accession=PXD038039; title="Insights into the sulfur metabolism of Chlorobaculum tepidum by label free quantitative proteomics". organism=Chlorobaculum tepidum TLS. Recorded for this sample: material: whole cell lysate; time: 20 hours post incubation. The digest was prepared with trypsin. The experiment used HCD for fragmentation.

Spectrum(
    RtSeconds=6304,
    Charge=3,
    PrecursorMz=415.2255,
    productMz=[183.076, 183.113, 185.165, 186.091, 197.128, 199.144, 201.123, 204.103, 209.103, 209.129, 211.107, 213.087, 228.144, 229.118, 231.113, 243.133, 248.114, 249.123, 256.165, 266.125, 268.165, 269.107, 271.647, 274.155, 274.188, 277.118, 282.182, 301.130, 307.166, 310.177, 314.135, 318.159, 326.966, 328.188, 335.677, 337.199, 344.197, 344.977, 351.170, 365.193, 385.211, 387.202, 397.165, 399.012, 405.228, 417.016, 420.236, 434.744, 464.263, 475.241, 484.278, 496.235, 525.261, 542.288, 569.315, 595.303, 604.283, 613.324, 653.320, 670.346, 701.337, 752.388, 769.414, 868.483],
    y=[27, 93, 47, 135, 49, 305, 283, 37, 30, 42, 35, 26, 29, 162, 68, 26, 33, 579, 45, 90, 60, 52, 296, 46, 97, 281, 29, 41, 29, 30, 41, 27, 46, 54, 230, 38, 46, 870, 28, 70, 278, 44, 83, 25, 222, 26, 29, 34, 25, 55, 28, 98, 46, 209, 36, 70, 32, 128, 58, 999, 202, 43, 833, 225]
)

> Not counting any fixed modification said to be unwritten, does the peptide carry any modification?
No, none.

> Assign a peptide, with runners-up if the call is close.
FEVVVGAHMVR
Probability correct: 99%

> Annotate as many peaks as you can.
274.188 = y2, 405.228 = y3, 542.288 = y4, 271.647 = y4++, 613.324 = y5, 307.166 = y5++, 670.346 = y6, 335.677 = y6++, 769.414 = y7, 385.211 = y7++, 868.483 = y8, 434.744 = y8++, 484.278 = y9++, 277.118 = b2, 525.261 = y4-NH3, 653.320 = y6-NH3, 752.388 = y7-NH3, 249.123 = a2, 199.144 = int(VV), 201.123 = int(EV-CO), 209.103 = int(AH), 211.107 = int(EV-H2O), 229.118 = int(EV), 256.165 = int(VVG), 266.125 = int(GAH), 269.107 = int(HM), 310.177 = int(EVV-H2O), 328.188 = int(EVV), 365.193 = int(VGAH), 397.165 = int(GAHM)